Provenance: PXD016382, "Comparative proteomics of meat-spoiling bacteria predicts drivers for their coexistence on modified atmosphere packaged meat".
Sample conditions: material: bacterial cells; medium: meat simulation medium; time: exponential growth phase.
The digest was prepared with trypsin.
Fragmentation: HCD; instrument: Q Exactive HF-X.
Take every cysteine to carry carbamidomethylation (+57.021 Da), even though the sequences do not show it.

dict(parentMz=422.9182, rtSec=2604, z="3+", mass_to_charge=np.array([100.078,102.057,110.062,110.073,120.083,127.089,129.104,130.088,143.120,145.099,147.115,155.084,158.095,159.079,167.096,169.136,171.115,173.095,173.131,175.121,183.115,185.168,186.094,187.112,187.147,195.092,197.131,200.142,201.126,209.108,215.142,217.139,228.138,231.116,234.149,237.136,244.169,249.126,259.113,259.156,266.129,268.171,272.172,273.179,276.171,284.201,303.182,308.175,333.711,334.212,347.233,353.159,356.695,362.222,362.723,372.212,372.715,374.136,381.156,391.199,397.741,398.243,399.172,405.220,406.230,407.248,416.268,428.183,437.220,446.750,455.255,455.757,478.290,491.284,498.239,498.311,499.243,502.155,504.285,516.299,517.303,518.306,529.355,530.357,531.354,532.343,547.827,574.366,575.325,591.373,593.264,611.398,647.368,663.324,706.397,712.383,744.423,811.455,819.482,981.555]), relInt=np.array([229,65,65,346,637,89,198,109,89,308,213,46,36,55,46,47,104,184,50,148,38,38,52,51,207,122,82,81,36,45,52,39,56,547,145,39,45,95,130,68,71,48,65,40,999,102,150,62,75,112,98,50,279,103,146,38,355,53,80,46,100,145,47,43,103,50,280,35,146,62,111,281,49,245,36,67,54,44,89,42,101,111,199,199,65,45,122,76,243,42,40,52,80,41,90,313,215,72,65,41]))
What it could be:
- ATLGLVHAIDTR (confidence 99%)
Mass error: +18.6 ppm
Bond coverage: 9 of 11
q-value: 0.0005
From protein: Universal stress protein (BTBSAS_10282, A0A1D2JZV5)
Position in protein: 34-45
Peptide ends: one end was not made by the enzyme
Annotated peaks: {"Imm-H": 110.073, "a2": 145.099, "b2-H2O": 155.084, "y1-NH3": 158.095, "b2": 173.095, "y1": 175.121, "b3-H2O": 268.171, "y2": 276.171, "internal LGL": 284.201, "internal VHA": 308.175, "y6²⁺": 356.695, "y3": 391.199, "y7²⁺": 406.230, "internal GLVH": 407.248, "internal HAID": 437.220, "y9²⁺": 491.284, "y4": 504.285, "y10²⁺": 547.827, "y5": 575.325, "y6": 712.383, "y7": 811.455, "y9": 981.555}